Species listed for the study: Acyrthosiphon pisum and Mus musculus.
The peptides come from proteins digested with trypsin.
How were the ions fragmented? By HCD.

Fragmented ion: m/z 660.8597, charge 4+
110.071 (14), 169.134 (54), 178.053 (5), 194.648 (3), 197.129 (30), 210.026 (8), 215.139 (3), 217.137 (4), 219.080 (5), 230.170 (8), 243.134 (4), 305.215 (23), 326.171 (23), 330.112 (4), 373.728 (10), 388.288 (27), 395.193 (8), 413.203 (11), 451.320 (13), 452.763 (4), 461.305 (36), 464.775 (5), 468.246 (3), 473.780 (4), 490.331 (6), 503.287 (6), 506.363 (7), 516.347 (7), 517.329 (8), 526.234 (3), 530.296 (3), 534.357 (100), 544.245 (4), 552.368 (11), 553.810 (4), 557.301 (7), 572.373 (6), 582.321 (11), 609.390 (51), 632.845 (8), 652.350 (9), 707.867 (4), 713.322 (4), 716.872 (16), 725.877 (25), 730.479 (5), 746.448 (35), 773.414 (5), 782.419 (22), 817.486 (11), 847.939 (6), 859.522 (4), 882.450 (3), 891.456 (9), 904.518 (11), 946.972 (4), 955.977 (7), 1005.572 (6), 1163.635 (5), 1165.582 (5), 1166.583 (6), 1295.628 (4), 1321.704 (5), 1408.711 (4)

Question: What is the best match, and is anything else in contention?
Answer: TK[TMTpro]PVESMLEGTGTTSAHGTK[TMTpro]
Estimated confidence: firm
Close rivals: none

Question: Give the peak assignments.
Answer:
mz,ion
534.357,b2
169.134,internal PV-28
609.390,y3
746.448,y4
197.129,internal PV
725.877,y12^2
326.171,internal PVE
305.215,whole tag
782.419,y13^2
716.872,y12-18^2
110.071,imm H
451.320,y1
413.203,internal PVES
552.368,y2
904.518,y6
582.321,y9^2
817.486,y5
373.728,y4^2
652.350,y11-18^2
891.456,y15^2
517.329,b2-17
632.845,y10^2
516.347,b2-18
955.977,y16^2
506.363,a2
1005.572,y7
847.939,y14^2
503.287,y7^2
773.414,y13-18^2
1163.635,y9
730.479,b4
1321.704,y11
464.775,b6-18^2
219.080,internal SM
452.763,y6^2
946.972,y16-18^2
553.810,y8^2
473.780,b6^2
859.522,b5
243.134,internal LE
544.245,internal PVESM
882.450,y15-18^2
530.296,b7-18^2
215.139,internal LE-28